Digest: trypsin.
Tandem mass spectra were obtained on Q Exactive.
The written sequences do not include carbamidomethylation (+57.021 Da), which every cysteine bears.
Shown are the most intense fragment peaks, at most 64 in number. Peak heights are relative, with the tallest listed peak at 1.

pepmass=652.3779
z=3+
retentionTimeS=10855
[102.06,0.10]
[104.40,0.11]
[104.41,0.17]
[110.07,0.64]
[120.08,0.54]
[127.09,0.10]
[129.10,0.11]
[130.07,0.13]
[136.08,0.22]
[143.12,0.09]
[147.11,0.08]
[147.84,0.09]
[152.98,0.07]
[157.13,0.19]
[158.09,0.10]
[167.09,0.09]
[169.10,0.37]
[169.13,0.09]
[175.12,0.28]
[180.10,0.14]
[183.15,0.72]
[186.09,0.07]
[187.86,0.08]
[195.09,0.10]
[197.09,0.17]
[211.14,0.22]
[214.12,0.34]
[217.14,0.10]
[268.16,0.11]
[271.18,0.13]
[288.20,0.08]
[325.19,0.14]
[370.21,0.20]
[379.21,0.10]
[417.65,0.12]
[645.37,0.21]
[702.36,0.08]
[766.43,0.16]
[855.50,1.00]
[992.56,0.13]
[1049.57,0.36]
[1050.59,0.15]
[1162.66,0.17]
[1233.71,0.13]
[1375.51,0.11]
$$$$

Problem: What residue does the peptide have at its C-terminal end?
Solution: Arginine, written R.

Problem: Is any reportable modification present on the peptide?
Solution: No.

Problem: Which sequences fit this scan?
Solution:
* VNPLGGAIALGHPLGATGAIR (confidence 0.99)

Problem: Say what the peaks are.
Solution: H immonium = 110.07 | y1-NH3 = 158.09 | internal-GH-CO = 167.09 | y1 = 175.12 | internal-PL-CO = 183.15 | internal-GGA = 186.09 | internal-GH = 195.09 | b2-NH3 = 197.09 | internal-PL = 211.14 | b2 = 214.12 | internal-PLG = 268.16 | y2-NH3 = 271.18 | y2 = 288.20 | internal-NPL = 325.19 | internal-ALGH = 379.21 | y7 = 645.37 | y17++ = 766.43 | y9 = 855.50 | y10 = 992.56 | y11 = 1049.57 | y12 = 1162.66 | y13 = 1233.71

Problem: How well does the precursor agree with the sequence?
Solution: +0.3 ppm, based on a calculated m/z of 652.3777.

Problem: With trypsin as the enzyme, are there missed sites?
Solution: No site was missed.